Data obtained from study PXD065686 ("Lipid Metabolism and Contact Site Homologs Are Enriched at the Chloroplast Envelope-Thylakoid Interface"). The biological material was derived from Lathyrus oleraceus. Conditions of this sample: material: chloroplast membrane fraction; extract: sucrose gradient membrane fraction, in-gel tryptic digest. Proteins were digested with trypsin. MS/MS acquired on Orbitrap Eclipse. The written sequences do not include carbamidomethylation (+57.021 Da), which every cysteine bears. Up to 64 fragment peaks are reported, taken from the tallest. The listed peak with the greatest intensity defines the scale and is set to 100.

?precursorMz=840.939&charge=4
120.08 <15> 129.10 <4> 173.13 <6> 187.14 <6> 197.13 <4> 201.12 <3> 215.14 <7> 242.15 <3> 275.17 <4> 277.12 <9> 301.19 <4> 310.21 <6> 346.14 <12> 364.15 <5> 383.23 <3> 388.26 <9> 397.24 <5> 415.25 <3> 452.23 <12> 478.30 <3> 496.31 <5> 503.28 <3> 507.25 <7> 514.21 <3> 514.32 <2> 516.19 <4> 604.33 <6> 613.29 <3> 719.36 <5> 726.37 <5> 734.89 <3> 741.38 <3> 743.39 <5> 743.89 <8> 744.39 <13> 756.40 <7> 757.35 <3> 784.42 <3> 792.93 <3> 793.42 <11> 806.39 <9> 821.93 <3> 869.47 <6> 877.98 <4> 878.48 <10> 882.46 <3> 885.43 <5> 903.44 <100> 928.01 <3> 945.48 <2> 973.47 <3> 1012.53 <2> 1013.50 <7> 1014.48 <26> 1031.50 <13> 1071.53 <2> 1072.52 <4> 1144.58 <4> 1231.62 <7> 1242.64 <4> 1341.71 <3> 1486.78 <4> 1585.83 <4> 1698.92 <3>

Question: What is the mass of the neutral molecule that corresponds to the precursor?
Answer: Result 3359.727 Da; calc: (m/z − 1.00728) × 4.

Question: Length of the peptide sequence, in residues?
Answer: The peptide has 32 residues.

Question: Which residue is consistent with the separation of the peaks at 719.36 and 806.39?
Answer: The gap is 87.03, which matches serine (S), residue mass 87.03.

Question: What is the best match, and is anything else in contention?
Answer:
1. ITLSVTQTKPETGEVIGVFESIQPSDTDLGAK 99%

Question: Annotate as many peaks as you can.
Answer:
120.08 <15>[imm(F)] 129.10 <4>[y1-H2O] 173.13 <6>[?] 187.14 <6>[a2] 197.13 <4>[b2-H2O] 201.12 <3>[y2-NH3] 215.14 <7>[b2] 242.15 <3>[IQ internal] 275.17 <4>[y3] 277.12 <9>[FE internal] 301.19 <4>[?] 310.21 <6>[b3-H2O] 346.14 <12>[FES-H2O internal] 364.15 <5>[FES internal] 383.23 <3>[?] 388.26 <9>[y4] 397.24 <5>[b4-H2O] 415.25 <3>[b4] 452.23 <12>[y9(2+)] 478.30 <3>[?] 496.31 <5>[b5-H2O] 503.28 <3>[y5] 507.25 <7>[y10-H2O(2+)] 514.21 <3>[PETGE internal] 514.32 <2>[b5] 516.19 <4>[PSDTD internal] 604.33 <6>[y6] 613.29 <3>[PETGEV internal] 719.36 <5>[y7] 726.37 <5>[?] 734.89 <3>[b14-NH3(2+)] 741.38 <3>[?] 743.39 <5>[b14(2+)] 743.89 <8>[b14(2+) 13C] 744.39 <13>[b14(2+) 13C2] 756.40 <7>[?] 757.35 <3>[?] 784.42 <3>[b15-NH3(2+)] 792.93 <3>[b15(2+)] 793.42 <11>[?] 806.39 <9>[y8] 821.93 <3>[?] 869.47 <6>[b17-NH3(2+)] 877.98 <4>[b17(2+)] 878.48 <10>[?] 882.46 <3>[?] 885.43 <5>[y9-H2O] 903.44 <100>[y9] 928.01 <3>[?] 945.48 <2>[?] 973.47 <3>[?] 1012.53 <2>[?] 1013.50 <7>[y10-H2O] 1014.48 <26>[y10-NH3] 1031.50 <13>[y10] 1071.53 <2>[?] 1072.52 <4>[?] 1144.58 <4>[y11] 1231.62 <7>[y12] 1242.64 <4>[?] 1341.71 <3>[?] 1486.78 <4>[?] 1585.83 <4>[?] 1698.92 <3>[?]

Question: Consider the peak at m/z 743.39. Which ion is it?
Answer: The ion at m/z 743.39 is b14(2+), corresponding to the first 14 residues (ITLSVTQTKPETGE), charge 2+.

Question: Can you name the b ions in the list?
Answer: b2, b4, b5, b14, b15 and b17.

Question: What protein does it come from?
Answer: Oxygen-evolving enhancer protein 1, chloroplastic (PSBO, P14226, Pisum sativum), residues 281 to 312; the same sequence is also encoded elsewhere (other genes: 1).